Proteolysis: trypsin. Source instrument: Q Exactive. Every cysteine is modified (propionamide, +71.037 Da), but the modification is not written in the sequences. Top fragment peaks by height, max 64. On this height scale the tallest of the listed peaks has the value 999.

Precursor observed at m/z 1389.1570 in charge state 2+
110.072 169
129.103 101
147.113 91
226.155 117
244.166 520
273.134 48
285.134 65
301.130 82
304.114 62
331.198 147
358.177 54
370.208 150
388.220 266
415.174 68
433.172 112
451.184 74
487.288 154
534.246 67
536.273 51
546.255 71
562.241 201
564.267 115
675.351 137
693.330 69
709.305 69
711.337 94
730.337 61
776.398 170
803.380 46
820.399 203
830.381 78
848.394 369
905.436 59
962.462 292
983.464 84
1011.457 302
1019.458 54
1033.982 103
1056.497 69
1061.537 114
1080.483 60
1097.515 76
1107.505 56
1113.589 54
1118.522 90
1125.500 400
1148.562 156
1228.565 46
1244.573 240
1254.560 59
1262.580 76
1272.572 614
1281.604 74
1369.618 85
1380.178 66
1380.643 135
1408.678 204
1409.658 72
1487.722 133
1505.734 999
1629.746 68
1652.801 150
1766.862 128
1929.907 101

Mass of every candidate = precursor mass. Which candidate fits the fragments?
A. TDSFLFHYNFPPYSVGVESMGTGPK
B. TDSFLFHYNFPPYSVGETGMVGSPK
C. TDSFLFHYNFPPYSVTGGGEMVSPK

The answer is TDSFLFHYNFPPYSVGETGMVGSPK, option B.

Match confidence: almost certain, 99%
Peak identities: 110.072 H immonium; 129.103 y1-H2O+; 147.113 y1+; 226.155 y2-H2O+; 244.166 y2+; 273.134 internal HY-CO; 285.134 internal FH; 301.130 internal HY; 304.114 b3+; 331.198 y3+; 358.177 internal PPY; 370.208 y4-H2O+; 388.220 y4+; 415.174 internal HYN; 433.172 b4-H2O+; 451.184 b4+; 487.288 y5+; 536.273 a5+; 546.255 b5-H2O+; 562.241 internal FHYN; 564.267 b5+; 675.351 y7+; 693.330 b6-H2O+; 711.337 b6+; 776.398 y8+; 820.399 a7+; 830.381 b7-H2O+; 848.394 b7+; 905.436 y9+; 962.462 y10+; 983.464 a8+; 1011.457 b8+; 1033.982 y19++; 1061.537 y11+; 1080.483 b19++; 1125.500 b9+; 1148.562 y12+; 1244.573 a10+; 1254.560 b10-H2O+; 1272.572 b10+; 1369.618 b11+; 1380.643 precursor-NH3++; 1408.678 y14+; 1487.722 y15-H2O+; 1505.734 y15+; 1629.746 b13+; 1652.801 y16+; 1929.907 y18+